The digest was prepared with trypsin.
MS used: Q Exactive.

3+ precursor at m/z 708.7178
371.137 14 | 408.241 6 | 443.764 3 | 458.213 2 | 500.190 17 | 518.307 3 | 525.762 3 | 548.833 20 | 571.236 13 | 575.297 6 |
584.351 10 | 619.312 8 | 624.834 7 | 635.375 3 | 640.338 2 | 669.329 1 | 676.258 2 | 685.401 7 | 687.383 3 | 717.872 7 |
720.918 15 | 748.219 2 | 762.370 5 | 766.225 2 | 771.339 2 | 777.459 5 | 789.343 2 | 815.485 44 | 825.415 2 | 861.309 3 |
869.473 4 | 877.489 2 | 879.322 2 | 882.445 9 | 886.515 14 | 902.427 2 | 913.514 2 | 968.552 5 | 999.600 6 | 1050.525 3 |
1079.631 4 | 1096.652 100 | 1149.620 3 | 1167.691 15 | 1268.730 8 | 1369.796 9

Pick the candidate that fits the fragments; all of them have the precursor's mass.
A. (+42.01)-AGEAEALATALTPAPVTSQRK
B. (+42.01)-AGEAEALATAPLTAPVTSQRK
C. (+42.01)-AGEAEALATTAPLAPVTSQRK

Choice C, (+42.01)-AGEAEALATTAPLAPVTSQRK. Matched ions (b and y): 13 for A, 13 for B and 18 for C.

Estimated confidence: 99%
Peak annotations:
y10: 1096.652
y7: 815.485
y10^2: 548.833
b5: 500.190
y11: 1167.691
y14^2: 720.918
y8: 886.515
b6: 571.236
y11^2: 584.351
y13: 1369.796
y12: 1268.730
y13^2: 685.401
y7^2: 408.241
y9: 999.600
y19-18^2: 968.552
y15^2: 777.459
y8-17: 869.473
y10-17: 1079.631
y8^2: 443.764
y4: 518.307
y17^2: 877.489